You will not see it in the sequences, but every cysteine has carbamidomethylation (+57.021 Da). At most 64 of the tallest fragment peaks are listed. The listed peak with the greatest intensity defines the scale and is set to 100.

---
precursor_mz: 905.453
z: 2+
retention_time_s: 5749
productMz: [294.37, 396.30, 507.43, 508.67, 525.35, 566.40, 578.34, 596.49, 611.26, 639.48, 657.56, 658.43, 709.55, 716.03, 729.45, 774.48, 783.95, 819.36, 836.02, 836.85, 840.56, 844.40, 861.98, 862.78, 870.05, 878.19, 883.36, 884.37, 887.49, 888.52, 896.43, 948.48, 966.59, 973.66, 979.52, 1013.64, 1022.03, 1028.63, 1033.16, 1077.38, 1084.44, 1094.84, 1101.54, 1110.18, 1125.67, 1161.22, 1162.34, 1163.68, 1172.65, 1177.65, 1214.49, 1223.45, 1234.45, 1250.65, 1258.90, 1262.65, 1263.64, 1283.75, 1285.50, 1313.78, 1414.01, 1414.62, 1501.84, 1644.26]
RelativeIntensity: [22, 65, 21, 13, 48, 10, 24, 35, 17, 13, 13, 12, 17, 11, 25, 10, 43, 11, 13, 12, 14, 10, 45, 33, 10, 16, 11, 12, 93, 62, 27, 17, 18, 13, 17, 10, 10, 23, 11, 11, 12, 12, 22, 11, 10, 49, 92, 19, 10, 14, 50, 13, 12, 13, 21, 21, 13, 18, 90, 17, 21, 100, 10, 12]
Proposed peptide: DMLLELEEQLAESQR(+6) (99%)
Mods: a heavy SILAC label on R15
Bond coverage: 7 of 14
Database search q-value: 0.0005
Source protein: Leucine-rich repeat flightless-interacting protein 1 (Lrrfip1, Q3UZ39)
Organism: Mus musculus
Fragment assignments: 1414.62 is b12 | 1285.50 is b11 | 396.30 is y3 | 1214.49 is b10 | 525.35 is y4 | 596.49 is y5 | 896.43 is p-H2O²⁺ | 578.34 is y5-H2O | 1101.54 is b9 | 966.59 is y8 | 948.48 is y8-H2O | 709.55 is y6 | 973.66 is b8 | 1084.44 is b9-NH3 | 1501.84 is b13 | 844.40 is b7

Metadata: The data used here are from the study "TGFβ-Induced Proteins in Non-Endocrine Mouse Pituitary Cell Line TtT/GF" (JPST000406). The sample analysed here came from Mus musculus. The study asks which proteins are induced by TGFβ in the mouse pituitary cell line TtT/GF, which has folliculostellate and pericyte-like properties. SILAC was used: vehicle-treated cells in light medium were mixed with heavy-labelled cells treated with TGFβ or with the TGFβ receptor I inhibitor SB431542, in three experiments, with fractionated samples measured twice. The protein sample was treated with trypsin for digestion. MS used: LTQ Orbitrap. Expect fragment mass errors of up to 0.5 m/z.